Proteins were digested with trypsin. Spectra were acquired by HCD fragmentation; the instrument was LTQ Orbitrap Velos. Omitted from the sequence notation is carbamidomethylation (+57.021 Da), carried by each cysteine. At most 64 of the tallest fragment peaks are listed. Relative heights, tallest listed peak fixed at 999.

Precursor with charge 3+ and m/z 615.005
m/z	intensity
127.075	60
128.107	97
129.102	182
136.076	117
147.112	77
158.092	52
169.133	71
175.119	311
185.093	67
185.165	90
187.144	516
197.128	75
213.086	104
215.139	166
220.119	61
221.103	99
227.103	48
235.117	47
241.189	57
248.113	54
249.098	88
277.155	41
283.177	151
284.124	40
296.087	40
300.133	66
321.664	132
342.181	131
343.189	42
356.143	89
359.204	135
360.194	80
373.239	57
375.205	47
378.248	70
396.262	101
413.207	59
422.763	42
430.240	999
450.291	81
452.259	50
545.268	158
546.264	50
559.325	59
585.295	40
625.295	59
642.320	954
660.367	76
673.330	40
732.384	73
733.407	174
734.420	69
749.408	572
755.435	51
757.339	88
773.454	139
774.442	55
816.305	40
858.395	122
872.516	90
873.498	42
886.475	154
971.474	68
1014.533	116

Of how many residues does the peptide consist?
Residues: 17.

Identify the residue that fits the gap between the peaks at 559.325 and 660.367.
Spacing 101.042 -> threonine (T), residue mass 101.048.

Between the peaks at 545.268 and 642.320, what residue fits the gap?
The peaks are 97.052 apart, matching proline (P) with residue mass 97.053.

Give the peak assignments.
y1 +R = 175.119, y3 +PS = 359.204, y4 +A = 430.240, y5 +D = 545.268, y6 +P = 642.320, y6++ = 321.664, y7 +D = 757.339, y8 +T = 858.395, y9 +L = 971.474, b3 +PGK = 283.177, b4 +L = 396.262, b5 +Y = 559.325, b6 +T = 660.367, b7 +L = 773.454, b8 +V = 872.516, y1-NH3 = 158.092, y3-NH3 = 342.181, y6-NH3 = 625.295, b4-H2O = 378.248, internal-PS = 185.093, internal-TL-CO = 187.144, internal-TL-H2O = 197.128, internal-DP = 213.086, internal-TL = 215.139, internal-LY = 277.155, internal-PDA = 284.124, imm. Y = 136.076

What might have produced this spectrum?
1) PGKLYTLVLTDPDAPSR (secure, 99%)

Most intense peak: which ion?
At m/z 430.240 the ion is y4, which denotes the last 4 residues (APSR), charge 1+.

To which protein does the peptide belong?
Phosphatidylethanolamine-binding protein 1 (Pebp1, P70296), residues 60 to 76.

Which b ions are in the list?
b3, b4, b5, b6, b7 and b8.

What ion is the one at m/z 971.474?
m/z 971.474 = y9; the last 9 residues (LTDPDAPSR), charge 1+.